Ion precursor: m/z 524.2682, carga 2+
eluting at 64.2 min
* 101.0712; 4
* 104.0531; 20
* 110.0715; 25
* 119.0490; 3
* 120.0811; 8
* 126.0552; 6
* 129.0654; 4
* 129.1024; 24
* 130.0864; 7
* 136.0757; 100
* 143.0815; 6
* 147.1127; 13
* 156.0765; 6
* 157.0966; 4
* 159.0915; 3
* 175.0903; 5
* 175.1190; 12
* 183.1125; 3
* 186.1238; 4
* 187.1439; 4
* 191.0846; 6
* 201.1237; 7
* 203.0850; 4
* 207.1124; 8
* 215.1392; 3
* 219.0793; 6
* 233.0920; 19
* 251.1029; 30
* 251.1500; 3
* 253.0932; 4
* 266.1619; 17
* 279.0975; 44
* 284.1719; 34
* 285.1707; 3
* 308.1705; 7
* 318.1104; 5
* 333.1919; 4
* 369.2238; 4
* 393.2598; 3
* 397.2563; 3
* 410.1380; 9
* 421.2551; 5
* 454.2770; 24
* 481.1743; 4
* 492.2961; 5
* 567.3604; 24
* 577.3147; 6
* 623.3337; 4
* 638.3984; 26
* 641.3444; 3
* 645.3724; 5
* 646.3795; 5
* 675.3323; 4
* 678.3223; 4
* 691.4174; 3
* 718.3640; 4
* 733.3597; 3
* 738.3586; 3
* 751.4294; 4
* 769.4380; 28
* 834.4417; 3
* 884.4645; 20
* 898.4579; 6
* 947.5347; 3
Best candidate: YDMAIGLHK (99%)
Mods: none | Formula: C47H74N12O13S | Theoretical neutral mass: 1046.5219 Da | Precursor error: -0.1 ppm | Bonds covered: 8 of 8 | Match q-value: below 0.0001 | Protein match: Large ribosomal subunit protein eL36 (DPMN_048300, A0A9D4DAZ4) | Neutral mass: 1046.522 Da | Residues whose order the peaks leave open: none
Assignments:
* 101.0712; 4 [?]
* 104.0531; 20 [Imm-M]
* 110.0715; 25 [Imm-H]
* 119.0490; 3 [?]
* 120.0811; 8 [?]
* 126.0552; 6 [?]
* 129.0654; 4 [?]
* 129.1024; 24 [y(1)-H2O]
* 130.0864; 7 [y(1)-NH3]
* 136.0757; 100 [Imm-Y]
* 143.0815; 6 [?]
* 147.1127; 13 [y(1)]
* 156.0765; 6 [?]
* 157.0966; 4 [?]
* 159.0915; 3 [?]
* 175.0903; 5 [int(MA-CO)]
* 175.1190; 12 [?]
* 183.1125; 3 [?]
* 186.1238; 4 [?]
* 187.1439; 4 [?]
* 191.0846; 6 [?]
* 201.1237; 7 [?]
* 203.0850; 4 [int(MA)]
* 207.1124; 8 [?]
* 215.1392; 3 [?]
* 219.0793; 6 [?]
* 233.0920; 19 [?]
* 251.1029; 30 [a(2)]
* 251.1500; 3 [int(LH)]
* 253.0932; 4 [?]
* 266.1619; 17 [y(2)-H2O]
* 279.0975; 44 [b(2)]
* 284.1719; 34 [y(2)]
* 285.1707; 3 [?]
* 308.1705; 7 [int(GLH)]
* 318.1104; 5 [int(DMA)]
* 333.1919; 4 [?]
* 369.2238; 4 [?]
* 393.2598; 3 [?]
* 397.2563; 3 [y(3)]
* 410.1380; 9 [b(3)]
* 421.2551; 5 [int(IGLH)]
* 454.2770; 24 [y(4)]
* 481.1743; 4 [b(4)]
* 492.2961; 5 [?]
* 567.3604; 24 [y(5)]
* 577.3147; 6 [?]
* 623.3337; 4 [?]
* 638.3984; 26 [y(6)]
* 641.3444; 3 [?]
* 645.3724; 5 [?]
* 646.3795; 5 [?]
* 675.3323; 4 [?]
* 678.3223; 4 [?]
* 691.4174; 3 [?]
* 718.3640; 4 [?]
* 733.3597; 3 [?]
* 738.3586; 3 [?]
* 751.4294; 4 [?]
* 769.4380; 28 [y(7)]
* 834.4417; 3 [?]
* 884.4645; 20 [y(8)]
* 898.4579; 6 [?]
* 947.5347; 3 [?]

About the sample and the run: Biological source: Dreissena rostriformis bugensis. The sample: material: digestive gland. Enzyme: trypsin. Tandem mass spectra were obtained on Q Exactive HF-X.